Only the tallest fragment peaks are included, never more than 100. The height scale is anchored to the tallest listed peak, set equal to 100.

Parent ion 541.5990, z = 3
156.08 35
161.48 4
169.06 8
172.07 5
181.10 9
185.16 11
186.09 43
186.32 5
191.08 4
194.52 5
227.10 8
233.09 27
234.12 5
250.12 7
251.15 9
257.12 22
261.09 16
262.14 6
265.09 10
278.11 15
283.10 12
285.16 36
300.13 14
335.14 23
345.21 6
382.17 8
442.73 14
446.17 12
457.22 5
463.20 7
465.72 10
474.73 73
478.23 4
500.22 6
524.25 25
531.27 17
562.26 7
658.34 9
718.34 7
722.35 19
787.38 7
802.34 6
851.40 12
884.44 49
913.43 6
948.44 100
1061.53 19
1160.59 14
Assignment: YNGQVLPEAM[Oxidation]NKDK (confidence 99%)
Chemical formula: C69H111N19O24S
Species: Ramazzottius varieornatus
Measured neutral mass: 1621.775 Da
Matched peaks: internal NG 172.07, internal GQ 186.09, internal PE 227.10, a2+ 250.12, b2-NH3+ 261.09, y2+ 262.14, b2+ 278.11, internal GQV 285.16, internal NGQ 300.13, b3+ 335.14, y8-CH4SO++ 442.73, b4-NH3+ 446.17, b4+ 463.20, y8-H2O++ 465.72, y8++ 474.73, y9++ 531.27, b5+ 562.26, y6+ 722.35, y7+ 851.40, y8-CH4SO+ 884.44, y8+ 948.44, y9+ 1061.53, y10+ 1160.59

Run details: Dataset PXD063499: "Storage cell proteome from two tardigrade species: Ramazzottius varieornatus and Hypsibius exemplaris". Species listed for the study: Ramazzottius varieornatus and Hypsibius exemplaris. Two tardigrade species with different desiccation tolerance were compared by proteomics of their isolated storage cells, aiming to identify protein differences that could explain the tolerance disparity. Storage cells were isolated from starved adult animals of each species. The digest was prepared with trypsin. For these measurements the instrument was Orbitrap Exploris 480 and fragmentation was done by HCD.